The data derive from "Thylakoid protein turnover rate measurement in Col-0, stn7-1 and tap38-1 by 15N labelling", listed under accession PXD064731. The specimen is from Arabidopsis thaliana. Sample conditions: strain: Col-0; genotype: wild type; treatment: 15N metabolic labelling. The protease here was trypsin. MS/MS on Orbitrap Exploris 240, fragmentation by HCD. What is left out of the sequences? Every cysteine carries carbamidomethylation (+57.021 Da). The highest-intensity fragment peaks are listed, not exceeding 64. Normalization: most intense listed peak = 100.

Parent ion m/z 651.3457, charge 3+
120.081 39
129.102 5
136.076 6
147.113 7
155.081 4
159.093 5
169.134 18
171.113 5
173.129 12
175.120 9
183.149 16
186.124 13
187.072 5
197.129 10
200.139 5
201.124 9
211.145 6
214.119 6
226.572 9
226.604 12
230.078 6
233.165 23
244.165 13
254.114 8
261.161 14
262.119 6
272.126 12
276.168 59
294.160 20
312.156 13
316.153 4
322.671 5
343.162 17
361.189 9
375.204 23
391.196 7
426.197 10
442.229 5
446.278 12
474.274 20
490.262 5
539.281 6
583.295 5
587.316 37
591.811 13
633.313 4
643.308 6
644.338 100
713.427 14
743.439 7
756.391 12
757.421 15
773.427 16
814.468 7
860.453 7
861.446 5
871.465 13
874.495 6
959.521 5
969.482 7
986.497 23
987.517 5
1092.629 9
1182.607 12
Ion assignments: -
Matches: unknown
Neutral mass: 1951.015 Da